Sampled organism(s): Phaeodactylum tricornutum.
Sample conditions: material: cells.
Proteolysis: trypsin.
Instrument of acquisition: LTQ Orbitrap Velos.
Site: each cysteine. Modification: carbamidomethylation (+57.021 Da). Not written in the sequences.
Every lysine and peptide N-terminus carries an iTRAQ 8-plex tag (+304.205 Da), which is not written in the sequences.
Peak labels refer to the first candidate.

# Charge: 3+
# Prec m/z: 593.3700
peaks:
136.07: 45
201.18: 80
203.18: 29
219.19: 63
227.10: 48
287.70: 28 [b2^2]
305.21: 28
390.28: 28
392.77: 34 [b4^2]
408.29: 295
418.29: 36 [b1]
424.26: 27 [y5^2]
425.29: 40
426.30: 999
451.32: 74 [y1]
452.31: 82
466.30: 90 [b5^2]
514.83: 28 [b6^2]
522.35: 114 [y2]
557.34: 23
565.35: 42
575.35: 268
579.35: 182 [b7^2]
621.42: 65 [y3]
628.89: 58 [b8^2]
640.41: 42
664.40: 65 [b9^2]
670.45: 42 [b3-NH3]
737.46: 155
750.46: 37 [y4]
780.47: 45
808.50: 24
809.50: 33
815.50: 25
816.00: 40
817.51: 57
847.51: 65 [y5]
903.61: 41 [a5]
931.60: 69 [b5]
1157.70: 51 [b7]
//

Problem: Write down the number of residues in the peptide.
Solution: A total of 10 residues.

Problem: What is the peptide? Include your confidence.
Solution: LRLPFPEVAK [90%]